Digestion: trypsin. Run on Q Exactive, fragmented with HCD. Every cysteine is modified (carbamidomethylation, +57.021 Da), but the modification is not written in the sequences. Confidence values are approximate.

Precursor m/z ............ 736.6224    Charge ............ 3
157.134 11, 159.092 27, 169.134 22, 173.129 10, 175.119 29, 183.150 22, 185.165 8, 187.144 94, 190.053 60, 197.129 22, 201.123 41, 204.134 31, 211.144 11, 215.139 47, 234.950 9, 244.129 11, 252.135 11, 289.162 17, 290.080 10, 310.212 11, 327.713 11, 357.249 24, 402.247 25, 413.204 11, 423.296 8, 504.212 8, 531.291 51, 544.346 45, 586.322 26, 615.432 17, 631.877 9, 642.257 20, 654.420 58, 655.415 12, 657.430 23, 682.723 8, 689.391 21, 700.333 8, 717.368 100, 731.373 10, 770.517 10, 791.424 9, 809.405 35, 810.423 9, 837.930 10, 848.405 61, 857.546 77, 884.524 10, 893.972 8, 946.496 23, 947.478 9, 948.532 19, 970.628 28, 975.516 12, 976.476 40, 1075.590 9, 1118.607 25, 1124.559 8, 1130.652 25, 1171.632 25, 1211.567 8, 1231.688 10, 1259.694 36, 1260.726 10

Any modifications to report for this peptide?
Yes, as follows: acetylation on the N-terminus, oxidation on M1 and oxidation on M5.

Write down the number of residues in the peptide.
Peptide length = 17 residues.

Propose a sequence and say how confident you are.
1. [+42.0106]-M[+15.9949]EGCM[+15.9949]GEESFQMWELNR (0.99)

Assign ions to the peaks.
- Imm-W, 159.092
- y1, 175.119
- b1, 190.053
- y2, 289.162
- y3, 402.247
- y4, 531.291
- y5-NH3, 700.333
- y5, 717.368
- y6, 848.405
- y7, 976.476

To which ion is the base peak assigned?
m/z 717.368 represents y5, namely the last 5 residues (WELNR), charge 1+.

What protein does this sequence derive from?
Nestin (NES, P48681, Homo sapiens), residues 1 to 17.

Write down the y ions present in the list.
y1, y2, y3, y4, y5, y6 and y7.

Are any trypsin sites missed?
No site was missed.